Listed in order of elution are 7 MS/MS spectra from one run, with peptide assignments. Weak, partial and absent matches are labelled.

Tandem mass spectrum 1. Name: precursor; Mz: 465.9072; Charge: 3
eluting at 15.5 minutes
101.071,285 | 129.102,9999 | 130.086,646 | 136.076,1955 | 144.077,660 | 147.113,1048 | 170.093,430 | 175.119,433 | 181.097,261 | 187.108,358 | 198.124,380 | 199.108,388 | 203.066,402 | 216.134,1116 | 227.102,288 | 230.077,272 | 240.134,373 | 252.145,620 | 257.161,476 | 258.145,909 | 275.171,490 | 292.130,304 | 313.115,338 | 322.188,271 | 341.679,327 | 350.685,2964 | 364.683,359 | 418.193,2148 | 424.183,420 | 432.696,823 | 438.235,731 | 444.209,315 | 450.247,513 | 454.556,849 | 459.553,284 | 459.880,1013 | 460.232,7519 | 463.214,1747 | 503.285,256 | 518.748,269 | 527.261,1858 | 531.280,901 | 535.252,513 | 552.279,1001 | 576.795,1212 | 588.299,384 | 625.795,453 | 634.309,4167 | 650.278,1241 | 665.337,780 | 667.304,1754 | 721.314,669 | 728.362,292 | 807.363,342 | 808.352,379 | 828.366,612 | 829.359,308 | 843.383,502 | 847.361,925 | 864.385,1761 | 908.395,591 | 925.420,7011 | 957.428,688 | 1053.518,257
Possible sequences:
1) KDVKPM[Dioxidation]SQQFR - strong
Theoretical neutral mass: 1394.6976 Da
Residues the ladder does not order: S7-Q8
Peak identities: {"101.071": "immonium Q", "175.119": "y1", "216.134": "a2", "227.102": "b2-NH3", "322.188": "y2", "450.247": "y3", "460.232": "precursor-NH3³⁺", "463.214": "y7²⁺", "518.748": "y8-NH3²⁺", "527.261": "y8²⁺", "576.795": "y9²⁺", "625.795": "y10-NH3²⁺", "634.309": "y10²⁺", "665.337": "y5", "828.366": "y6", "908.395": "y7-NH3", "925.420": "y7", "1053.518": "y8"}

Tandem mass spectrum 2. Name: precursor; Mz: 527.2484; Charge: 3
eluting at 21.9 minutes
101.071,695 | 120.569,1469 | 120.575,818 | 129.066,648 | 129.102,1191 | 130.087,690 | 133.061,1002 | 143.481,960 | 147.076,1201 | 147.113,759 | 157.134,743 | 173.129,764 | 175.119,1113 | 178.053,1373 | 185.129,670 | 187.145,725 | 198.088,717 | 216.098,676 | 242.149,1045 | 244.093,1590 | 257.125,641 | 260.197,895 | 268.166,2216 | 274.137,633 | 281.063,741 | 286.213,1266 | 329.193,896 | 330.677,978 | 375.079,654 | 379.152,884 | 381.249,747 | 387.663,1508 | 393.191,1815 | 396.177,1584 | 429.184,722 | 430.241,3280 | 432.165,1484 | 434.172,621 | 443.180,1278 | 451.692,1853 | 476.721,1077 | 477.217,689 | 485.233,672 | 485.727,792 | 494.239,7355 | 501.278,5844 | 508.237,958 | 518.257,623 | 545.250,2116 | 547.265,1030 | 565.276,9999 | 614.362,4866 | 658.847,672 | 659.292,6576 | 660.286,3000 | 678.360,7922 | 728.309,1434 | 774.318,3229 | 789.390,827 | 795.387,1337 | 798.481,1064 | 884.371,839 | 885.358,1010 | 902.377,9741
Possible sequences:
1) C[Carbamidomethyl]RDLNN[Deamidated]QLATAM[Oxidation]R - strong
2) C[Carbamidomethyl]RDLN[Deamidated]NQLATAM[Oxidation]R - very weak
The fragments leave the site open.
Theoretical neutral mass: 1578.7243 Da
Residues the ladder does not order: C1-D3, A11-M12
Peak identities under the best match: {"101.071": "immonium Q", "157.134": "LA-CO internal", "175.119": "y1", "185.129": "LA internal", "216.098": "N[Deamidated]Q-CO internal", "242.149": "QL internal", "244.093": "N[Deamidated]Q internal", "274.137": "y5-H2O²⁺", "329.193": "y3-CH4SO", "330.677": "y6-H2O²⁺", "379.152": "b6-NH3²⁺", "387.663": "b6²⁺", "393.191": "y3", "430.241": "y4-CH4SO", "432.165": "b3", "443.180": "b7-NH3²⁺", "451.692": "b7²⁺", "477.217": "y4-NH3", "494.239": "y4", "501.278": "y5-CH4SO", "508.237": "b8²⁺", "545.250": "b4", "547.265": "y5-H2O", "565.276": "y5", "614.362": "y6-CH4SO", "659.292": "b5", "678.360": "y6", "774.318": "b6", "789.390": "y7-NH3", "884.371": "b7-H2O", "885.358": "b7-NH3", "902.377": "b7"}

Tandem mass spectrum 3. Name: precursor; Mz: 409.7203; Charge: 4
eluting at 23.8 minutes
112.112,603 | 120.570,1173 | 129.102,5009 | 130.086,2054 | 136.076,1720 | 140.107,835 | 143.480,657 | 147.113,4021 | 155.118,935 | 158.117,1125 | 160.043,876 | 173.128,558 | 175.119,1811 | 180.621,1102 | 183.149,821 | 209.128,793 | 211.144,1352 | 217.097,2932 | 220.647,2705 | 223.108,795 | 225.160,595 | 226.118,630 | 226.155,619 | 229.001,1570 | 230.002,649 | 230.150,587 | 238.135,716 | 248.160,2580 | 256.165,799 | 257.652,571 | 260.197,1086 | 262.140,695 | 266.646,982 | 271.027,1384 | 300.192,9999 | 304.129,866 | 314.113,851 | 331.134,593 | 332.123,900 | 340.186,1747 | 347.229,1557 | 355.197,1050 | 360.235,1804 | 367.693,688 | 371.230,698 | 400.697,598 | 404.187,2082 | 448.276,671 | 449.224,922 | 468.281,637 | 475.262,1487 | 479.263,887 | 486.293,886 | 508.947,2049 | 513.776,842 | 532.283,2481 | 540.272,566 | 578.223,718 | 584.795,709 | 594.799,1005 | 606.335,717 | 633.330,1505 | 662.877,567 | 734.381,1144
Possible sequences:
1) [Delta:H(2)C(2)]-AKEIAEKYNDTVTK - strong
Theoretical neutral mass: 1634.8516 Da
Residues the ladder does not order: A1-K2, A5-D10
Peak identities: {"129.102": "y1-H2O", "130.086": "y1-NH3", "136.076": "immonium Y", "147.113": "y1", "209.128": "b2-NH3", "226.155": "b2", "230.150": "y2-H2O", "248.160": "y2", "347.229": "y3", "355.197": "b3", "371.230": "KEI internal", "448.276": "y4", "468.281": "b4", "540.272": "y9-H2O²⁺", "584.795": "y10²⁺", "594.799": "b10²⁺"}

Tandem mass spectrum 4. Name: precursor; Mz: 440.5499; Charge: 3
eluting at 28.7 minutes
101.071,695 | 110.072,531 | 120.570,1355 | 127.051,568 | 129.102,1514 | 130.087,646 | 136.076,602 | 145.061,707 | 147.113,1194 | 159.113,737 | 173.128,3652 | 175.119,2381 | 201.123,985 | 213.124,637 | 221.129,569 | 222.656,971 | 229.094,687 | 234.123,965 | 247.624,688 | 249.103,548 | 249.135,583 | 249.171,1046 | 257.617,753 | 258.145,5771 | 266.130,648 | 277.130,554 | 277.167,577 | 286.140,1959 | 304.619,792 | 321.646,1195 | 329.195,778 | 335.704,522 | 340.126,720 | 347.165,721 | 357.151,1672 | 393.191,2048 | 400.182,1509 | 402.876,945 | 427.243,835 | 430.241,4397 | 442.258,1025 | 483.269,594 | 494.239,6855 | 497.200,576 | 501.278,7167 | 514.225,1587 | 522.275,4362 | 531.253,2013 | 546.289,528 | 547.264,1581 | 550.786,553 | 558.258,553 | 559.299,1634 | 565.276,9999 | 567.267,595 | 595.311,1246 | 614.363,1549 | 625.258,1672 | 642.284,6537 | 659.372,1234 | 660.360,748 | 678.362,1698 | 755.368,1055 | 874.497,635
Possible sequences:
1) [Carbamidomethyl]-DLNNQLATAM[Oxidation]R - very weak
2) D[Carbamidomethyl]LNNQLATAM[Oxidation]R - very weak
The fragments leave the site open.
Peak identities under the best match: {"101.071": "immonium Q", "145.061": "a1", "175.119": "y1", "229.094": "NN internal", "247.624": "y4²⁺", "258.145": "a2", "286.140": "b2", "329.195": "y3-CH4SO", "357.151": "NNQ internal", "393.191": "y3", "400.182": "b3", "430.241": "y4-CH4SO", "494.239": "y4", "497.200": "b4-NH3", "501.278": "y5-CH4SO", "514.225": "b4", "547.264": "y5-H2O", "565.276": "y5", "614.363": "y6-CH4SO", "625.258": "b5-NH3", "642.284": "b5", "678.362": "y6", "755.368": "b6"}

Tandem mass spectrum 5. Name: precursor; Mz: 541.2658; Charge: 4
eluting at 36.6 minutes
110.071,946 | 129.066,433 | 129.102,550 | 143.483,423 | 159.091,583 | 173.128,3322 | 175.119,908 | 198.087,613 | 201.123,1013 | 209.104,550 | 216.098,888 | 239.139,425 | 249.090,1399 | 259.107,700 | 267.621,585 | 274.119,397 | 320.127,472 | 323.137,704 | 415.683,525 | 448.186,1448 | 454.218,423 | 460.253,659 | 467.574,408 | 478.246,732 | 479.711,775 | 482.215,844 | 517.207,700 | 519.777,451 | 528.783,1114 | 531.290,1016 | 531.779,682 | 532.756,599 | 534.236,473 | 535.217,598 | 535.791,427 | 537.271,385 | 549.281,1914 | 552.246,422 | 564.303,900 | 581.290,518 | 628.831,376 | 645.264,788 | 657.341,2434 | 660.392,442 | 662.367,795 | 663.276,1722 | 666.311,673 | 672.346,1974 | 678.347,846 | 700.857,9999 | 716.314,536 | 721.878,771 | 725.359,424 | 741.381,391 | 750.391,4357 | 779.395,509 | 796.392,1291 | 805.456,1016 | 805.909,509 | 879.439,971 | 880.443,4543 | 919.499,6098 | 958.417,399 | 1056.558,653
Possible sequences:
1) M[Oxidation]TAQSQGSWAHPEYIKRR - weak
Peak identities: {"110.071": "immonium H", "159.091": "immonium W", "175.119": "y1", "249.090": "b2", "320.127": "b3", "448.186": "b4", "482.215": "SWAH internal", "517.207": "b5-H2O", "535.217": "b5", "645.264": "b6-H2O", "663.276": "b6", "672.346": "y17³⁺", "750.391": "y12²⁺", "805.909": "y13-NH3²⁺"}

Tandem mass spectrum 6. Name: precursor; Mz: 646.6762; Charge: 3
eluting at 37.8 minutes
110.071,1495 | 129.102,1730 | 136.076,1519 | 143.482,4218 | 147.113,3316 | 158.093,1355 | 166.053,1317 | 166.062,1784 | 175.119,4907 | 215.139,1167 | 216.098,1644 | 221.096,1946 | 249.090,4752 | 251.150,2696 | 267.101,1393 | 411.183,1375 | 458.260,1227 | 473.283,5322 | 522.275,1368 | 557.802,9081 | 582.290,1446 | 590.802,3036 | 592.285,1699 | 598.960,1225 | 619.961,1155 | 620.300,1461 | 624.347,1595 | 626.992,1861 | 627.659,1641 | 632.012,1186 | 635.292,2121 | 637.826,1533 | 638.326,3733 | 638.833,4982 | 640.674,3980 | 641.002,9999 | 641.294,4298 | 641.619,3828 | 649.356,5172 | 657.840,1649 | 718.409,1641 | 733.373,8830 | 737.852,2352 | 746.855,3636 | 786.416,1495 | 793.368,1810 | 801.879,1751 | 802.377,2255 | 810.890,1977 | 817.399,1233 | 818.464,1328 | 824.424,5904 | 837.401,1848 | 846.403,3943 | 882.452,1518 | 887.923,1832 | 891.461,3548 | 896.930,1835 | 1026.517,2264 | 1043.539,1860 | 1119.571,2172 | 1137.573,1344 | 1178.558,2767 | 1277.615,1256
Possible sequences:
1) RPQIEAQ[Deamidated]QRELDALNR - moderate
Peak identities: {"158.093": "y1-NH3", "175.119": "y1", "473.283": "y4", "557.802": "y9²⁺", "624.347": "b5", "640.674": "precursor-H2O³⁺", "641.002": "precursor-NH3³⁺", "657.840": "y11²⁺", "733.373": "b12²⁺", "824.424": "b7", "882.452": "b15²⁺", "891.461": "y15²⁺"}

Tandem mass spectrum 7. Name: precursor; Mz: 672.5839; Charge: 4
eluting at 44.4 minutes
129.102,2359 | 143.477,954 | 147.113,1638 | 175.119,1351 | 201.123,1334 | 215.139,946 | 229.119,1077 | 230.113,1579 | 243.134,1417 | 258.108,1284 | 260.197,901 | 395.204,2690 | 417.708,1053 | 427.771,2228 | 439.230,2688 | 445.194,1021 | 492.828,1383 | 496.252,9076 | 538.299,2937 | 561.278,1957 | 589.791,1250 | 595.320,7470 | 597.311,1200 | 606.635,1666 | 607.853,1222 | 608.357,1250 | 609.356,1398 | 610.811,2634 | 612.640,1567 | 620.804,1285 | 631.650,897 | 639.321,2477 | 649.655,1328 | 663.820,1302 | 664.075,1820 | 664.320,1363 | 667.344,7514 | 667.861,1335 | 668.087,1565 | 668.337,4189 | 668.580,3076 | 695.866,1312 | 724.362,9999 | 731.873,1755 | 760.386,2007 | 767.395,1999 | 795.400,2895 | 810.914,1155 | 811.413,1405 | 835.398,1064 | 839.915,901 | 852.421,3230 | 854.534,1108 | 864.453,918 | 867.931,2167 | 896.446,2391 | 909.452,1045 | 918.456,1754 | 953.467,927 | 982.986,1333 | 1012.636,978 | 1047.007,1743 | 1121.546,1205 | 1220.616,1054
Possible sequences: unknown

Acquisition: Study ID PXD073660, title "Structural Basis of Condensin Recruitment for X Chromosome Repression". The biological material was derived from Caenorhabditis elegans. Sample details: treatment: BS3 cross-linking; dose: 0.5 mM BS3; extract: in-gel trypsin digest of cross-linked bands. The digestion used trypsin. Note that the instrument was Orbitrap Ascend.